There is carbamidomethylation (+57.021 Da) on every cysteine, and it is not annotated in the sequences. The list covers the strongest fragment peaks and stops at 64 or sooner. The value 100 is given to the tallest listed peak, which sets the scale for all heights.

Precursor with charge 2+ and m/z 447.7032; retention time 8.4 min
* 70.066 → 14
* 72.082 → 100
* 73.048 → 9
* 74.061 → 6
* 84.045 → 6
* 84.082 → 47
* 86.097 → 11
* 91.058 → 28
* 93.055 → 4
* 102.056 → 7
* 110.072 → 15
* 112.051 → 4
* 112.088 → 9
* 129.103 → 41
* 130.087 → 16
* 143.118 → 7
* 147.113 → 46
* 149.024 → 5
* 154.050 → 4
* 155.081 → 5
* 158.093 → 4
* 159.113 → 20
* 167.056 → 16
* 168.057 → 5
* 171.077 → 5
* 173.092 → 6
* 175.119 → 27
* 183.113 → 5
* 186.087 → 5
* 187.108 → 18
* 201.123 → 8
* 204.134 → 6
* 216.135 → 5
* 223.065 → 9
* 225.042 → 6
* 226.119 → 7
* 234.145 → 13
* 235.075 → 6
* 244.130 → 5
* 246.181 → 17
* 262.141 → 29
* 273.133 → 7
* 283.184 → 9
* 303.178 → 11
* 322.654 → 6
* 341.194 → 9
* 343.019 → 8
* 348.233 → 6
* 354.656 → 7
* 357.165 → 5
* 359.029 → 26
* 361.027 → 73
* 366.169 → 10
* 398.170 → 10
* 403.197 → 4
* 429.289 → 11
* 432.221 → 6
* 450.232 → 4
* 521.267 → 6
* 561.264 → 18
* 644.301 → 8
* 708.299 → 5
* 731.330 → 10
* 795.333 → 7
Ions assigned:
175.119  y1
303.178  y2
432.221  y3
561.264  y4
708.299  y5
354.656  y5^2+
795.333  y6
398.170  y6^2+
187.108  b2
158.093  y1-NH3
644.301  y5-CH4SO
322.654  y5-CH4SO^2+
731.330  y6-CH4SO
366.169  y6-CH4SO^2+
159.113  a2
72.082  immonium V
84.045  immonium E-H2O
102.056  immonium E
112.088  immonium R-NH3
Suggested sequence: VSM[Oxidation]EEQR, very high, 99%
Monoisotopic mass: 893.3913 Da
Share of listed intensity explained: 33%
Backbone bonds with an ion: 6 of 6
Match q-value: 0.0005
Neutral mass: 893.392 Da

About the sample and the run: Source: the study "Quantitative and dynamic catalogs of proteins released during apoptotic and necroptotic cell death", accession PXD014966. The analysed material came from Homo sapiens. Experimental condition: time: 1 h; method: label-free. Proteins were digested with trypsin. Fragmented by HCD.